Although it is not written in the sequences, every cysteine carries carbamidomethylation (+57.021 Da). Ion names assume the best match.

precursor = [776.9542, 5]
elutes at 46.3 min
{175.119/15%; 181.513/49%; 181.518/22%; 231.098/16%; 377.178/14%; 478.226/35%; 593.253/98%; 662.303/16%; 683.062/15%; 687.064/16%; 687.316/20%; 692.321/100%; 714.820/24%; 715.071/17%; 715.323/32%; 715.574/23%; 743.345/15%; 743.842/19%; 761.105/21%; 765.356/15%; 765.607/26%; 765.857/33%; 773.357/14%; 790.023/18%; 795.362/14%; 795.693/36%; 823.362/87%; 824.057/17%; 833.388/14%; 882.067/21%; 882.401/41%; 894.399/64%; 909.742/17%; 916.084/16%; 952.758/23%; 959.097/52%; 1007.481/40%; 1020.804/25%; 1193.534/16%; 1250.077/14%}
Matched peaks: 175.119 = y1+, 231.098 = internal TE, 377.178 = y3+, 478.226 = y4+, 593.253 = y5+, 692.321 = y6+, 743.345 = b20+++, 773.357 = prec-H2O^5, 823.362 = y7+, 882.067 = b24+++, 882.401 = b24+++ M+1, 894.399 = y8+, 1007.481 = y9+
Likeliest peptide: NSHVAVAIDKDLYVM(+15.99)MGDHDGDLMTELAMVDTSDR
Confidence: 35%
Other candidates: NSHVAVAIDKDLYVMMGDHDGDLM(+15.99)TELAMVDTSDR (30%); NSHVAVAIDKDLYVMM(+15.99)GDHDGDLMTELAMVDTSDR (25%)
Measured neutral mass: 3879.735 Da

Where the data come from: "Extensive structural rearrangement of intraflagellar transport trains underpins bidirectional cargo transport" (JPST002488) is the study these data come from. Species of origin: Chlamydomonas reinhardtii. Digest: trypsin. MS instrument: Orbitrap Eclipse.